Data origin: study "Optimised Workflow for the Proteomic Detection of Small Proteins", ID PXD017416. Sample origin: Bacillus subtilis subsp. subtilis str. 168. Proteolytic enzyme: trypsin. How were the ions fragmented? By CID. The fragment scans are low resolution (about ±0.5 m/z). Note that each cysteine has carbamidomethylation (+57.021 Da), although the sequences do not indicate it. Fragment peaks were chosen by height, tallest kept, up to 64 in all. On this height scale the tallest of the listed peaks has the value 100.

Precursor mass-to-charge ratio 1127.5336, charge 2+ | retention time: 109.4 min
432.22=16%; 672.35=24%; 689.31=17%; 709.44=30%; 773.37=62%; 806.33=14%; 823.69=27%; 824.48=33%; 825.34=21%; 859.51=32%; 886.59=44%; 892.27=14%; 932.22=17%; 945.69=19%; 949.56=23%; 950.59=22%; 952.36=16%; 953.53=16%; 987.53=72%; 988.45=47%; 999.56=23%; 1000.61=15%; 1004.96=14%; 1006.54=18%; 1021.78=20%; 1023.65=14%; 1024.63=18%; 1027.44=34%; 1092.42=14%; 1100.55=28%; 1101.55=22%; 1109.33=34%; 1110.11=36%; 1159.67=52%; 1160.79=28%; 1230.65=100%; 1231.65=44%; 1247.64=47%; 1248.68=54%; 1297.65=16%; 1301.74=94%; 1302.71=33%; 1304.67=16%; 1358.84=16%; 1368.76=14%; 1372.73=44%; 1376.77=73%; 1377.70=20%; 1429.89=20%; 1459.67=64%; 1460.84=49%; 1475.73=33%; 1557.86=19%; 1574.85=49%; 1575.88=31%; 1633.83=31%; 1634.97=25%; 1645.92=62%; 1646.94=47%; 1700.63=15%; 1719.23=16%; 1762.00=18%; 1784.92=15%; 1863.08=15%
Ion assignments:
672.35: y5
773.37: y6
823.69: y15++
886.59: y7
945.69: y17++
999.56: y8
1000.61: y8 isotope
1023.65: b10
1027.44: y18++
1159.67: y9
1160.79: y9 isotope
1230.65: y10
1231.65: y10 isotope
1301.74: y11
1302.71: y11 isotope
1372.73: y12
1459.67: y13
1460.84: y13 isotope
1557.86: y14-NH3
1574.85: y14
1575.88: y14 isotope
1645.92: y15
1646.94: y15 isotope
Peptide call: ISYMLADSAAACLLTHQEMK isolated at M+1 (possible, 55%)
Measured neutral mass: 2253.053 Da (M+1 peak)